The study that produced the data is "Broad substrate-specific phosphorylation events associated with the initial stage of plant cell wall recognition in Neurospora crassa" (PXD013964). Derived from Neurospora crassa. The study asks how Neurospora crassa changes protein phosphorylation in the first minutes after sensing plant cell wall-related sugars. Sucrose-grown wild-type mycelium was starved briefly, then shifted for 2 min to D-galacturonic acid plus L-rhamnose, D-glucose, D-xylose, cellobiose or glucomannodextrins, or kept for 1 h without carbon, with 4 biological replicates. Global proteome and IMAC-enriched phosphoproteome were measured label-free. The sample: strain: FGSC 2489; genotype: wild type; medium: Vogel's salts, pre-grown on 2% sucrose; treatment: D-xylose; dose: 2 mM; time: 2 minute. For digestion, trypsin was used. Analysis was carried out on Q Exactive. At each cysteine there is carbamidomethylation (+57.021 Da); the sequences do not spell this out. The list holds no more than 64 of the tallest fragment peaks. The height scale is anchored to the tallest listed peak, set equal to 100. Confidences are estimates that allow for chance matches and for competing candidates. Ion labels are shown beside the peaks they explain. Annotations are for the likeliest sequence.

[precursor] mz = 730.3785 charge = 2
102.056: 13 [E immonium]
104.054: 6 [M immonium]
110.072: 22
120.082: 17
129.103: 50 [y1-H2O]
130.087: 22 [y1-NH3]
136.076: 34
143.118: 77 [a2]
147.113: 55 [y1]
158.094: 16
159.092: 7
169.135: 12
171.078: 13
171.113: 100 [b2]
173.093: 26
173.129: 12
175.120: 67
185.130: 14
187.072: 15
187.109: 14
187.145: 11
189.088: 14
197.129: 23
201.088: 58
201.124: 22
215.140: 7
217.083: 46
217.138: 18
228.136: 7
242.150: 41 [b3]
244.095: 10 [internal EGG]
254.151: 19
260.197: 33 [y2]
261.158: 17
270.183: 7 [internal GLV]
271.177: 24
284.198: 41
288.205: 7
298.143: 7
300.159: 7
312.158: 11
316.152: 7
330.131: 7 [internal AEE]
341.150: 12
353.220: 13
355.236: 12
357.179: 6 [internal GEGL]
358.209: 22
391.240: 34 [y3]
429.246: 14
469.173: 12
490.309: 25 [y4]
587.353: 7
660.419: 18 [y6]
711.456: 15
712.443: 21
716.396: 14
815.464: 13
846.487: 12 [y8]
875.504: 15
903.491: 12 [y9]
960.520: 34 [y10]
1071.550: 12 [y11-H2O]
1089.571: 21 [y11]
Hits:
1. GLAEEGGGEGLVMLK - 0.99
Modified residues: none; Formula: C62H106N16O22S; Theoretical neutral mass: 1458.7388 Da; Explained intensity: 43%; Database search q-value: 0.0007; Species: Neurospora crassa; Observed mass: 1458.742 Da; Order not shown by the fragments: G1-L2, G8-E9, G10-L11